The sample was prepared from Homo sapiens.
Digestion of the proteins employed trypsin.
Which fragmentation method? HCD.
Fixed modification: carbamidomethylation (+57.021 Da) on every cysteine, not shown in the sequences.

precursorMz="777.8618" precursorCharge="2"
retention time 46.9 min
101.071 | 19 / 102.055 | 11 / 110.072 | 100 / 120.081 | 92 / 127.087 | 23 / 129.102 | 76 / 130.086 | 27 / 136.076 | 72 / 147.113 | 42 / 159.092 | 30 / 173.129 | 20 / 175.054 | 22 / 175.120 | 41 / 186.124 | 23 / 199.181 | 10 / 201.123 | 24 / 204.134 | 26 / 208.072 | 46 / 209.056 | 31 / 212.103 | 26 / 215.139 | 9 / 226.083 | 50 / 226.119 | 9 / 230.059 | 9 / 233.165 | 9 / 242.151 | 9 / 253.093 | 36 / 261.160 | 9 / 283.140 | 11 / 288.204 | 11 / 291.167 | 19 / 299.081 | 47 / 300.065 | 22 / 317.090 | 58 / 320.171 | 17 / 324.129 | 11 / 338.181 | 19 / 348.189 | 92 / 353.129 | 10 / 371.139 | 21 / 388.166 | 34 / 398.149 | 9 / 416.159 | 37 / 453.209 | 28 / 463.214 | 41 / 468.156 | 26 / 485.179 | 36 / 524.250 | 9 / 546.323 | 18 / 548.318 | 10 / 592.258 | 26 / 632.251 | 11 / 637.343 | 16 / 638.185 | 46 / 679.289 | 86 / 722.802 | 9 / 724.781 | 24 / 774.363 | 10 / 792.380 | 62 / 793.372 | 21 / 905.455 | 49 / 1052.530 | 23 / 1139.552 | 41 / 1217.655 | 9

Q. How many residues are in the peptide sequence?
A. 14 amino acid residues.

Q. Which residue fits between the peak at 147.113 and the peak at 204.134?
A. A gap of 57.021 fits glycine (G), residue mass 57.021.

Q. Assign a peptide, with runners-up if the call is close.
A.
- [+42.0106]-CNVSFLLSEDGSGK [0.99]

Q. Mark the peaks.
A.
* 348.189 = y4
* 120.081 = immonium F
* 679.289 = y7
* 129.102 = y1-H2O
* 792.380 = y8
* 317.090 = b2
* 905.455 = y9
* 299.081 = b2-H2O
* 147.113 = y1
* 1139.552 = y11
* 463.214 = y5
* 416.159 = b3
* 485.179 = b4-H2O
* 388.166 = a3
* 130.086 = y1-NH3
* 592.258 = y6
* 204.134 = y2
* 201.123 = LS internal
* 1052.530 = y10
* 186.124 = y2-H2O
* 300.065 = b2-NH3
* 175.054 = a1
* 173.129 = LS-CO internal
* 291.167 = y3
* 632.251 = b5-H2O
* 102.055 = immonium E
* 774.363 = y8-H2O
* 398.149 = b3-H2O
* 233.165 = FL-CO internal
* 261.160 = FL internal

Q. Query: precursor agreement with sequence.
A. Calc. m/z 777.8589, error +3.8 ppm.